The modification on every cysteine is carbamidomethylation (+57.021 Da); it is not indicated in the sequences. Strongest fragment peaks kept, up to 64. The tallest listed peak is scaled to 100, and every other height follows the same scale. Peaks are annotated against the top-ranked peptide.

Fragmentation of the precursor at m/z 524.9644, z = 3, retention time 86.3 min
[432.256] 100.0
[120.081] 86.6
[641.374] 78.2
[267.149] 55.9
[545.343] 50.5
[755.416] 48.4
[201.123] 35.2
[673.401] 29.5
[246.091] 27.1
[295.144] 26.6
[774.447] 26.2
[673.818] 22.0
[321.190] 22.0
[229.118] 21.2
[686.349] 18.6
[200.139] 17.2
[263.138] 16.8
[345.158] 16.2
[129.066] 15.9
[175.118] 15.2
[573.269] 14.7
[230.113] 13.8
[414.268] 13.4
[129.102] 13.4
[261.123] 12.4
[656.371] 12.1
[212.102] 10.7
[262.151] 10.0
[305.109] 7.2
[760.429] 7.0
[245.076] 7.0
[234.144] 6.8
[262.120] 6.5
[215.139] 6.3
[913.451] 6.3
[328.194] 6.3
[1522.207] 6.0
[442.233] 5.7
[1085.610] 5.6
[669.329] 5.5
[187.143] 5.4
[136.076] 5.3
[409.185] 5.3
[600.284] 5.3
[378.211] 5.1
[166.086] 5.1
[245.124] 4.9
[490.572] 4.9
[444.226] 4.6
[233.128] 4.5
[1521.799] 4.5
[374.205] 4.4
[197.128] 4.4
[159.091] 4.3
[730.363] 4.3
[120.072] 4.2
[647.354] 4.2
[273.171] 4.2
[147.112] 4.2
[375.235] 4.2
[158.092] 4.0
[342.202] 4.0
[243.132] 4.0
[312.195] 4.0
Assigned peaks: y1-NH3+ (158.09); y1+ (175.12); y2-NH3+ (245.12); b2+ (246.09); y2+ (262.15); y5++ (273.17); y6-H2O++ (328.19); int VEL (342.20); b3+ (345.16); y3+ (375.24); y4+ (432.26); b4+ (444.23); y5+ (545.34); b5+ (573.27); y6-NH3+ (656.37); b6-NH3+ (669.33); y6+ (673.40); b6+ (686.35); y7+ (774.45)
Call: MNVVELLTQLGLSR
Reliability: 99%
Runners-up: -
PTMs: none
Elemental formula: C68H121N19O21S
Monoisotopic mass: 1571.8705 Da
Mass error: +0.5 ppm
Bonds covered: 12 of 13
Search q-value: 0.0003
From protein: 26S proteasome non-ATPase regulatory subunit 5 (PSYICH_LOCUS7374, A0A9P0GAH8)
Species: Psylliodes chrysocephalus
Observed mass: 1571.871 Da

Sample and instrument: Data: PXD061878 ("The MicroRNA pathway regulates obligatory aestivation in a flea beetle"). Sample from Psylliodes chrysocephalus. Protein digestion was performed with trypsin. Fragmentation was carried out by HCD, with Q Exactive as the instrument.